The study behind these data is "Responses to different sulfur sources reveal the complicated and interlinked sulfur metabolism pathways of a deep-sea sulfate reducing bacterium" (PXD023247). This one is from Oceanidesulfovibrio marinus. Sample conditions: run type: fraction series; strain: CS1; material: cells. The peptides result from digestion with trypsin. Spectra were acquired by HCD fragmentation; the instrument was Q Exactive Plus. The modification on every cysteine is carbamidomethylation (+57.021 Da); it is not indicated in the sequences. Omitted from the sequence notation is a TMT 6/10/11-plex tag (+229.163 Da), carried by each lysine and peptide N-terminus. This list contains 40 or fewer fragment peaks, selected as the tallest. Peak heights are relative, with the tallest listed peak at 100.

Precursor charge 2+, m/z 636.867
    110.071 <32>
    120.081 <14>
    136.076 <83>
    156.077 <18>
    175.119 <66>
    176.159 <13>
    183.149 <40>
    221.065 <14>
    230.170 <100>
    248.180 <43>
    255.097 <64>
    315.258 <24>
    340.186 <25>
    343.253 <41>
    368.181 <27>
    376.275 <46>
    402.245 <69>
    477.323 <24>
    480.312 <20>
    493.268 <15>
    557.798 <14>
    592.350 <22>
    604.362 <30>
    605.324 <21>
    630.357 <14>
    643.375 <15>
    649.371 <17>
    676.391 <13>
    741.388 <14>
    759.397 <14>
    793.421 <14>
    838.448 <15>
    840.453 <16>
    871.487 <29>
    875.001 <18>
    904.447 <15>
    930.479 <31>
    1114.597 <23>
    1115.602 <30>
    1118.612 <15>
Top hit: LHYIDNLR (99%)
Monoisotopic mass: 1271.7189 Da
Matched intensity: 48%
Cleavages seen: 6 of 7
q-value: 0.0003
From protein: Acyltransferase (DQK91_09550, A0A6P1ZGK1)
Species: Oceanidesulfovibrio marinus
Neutral mass: 1271.719 Da
Fragment assignments: 110.071 Imm-H; 136.076 Imm-Y; 175.119 y1; 230.170 tag ion; 315.258 a1; 343.253 b1; 402.245 y3; 480.312 b2; 493.268 b6++; 630.357 y5; 643.375 b3; 793.421 y6; 871.487 b5; 930.479 y7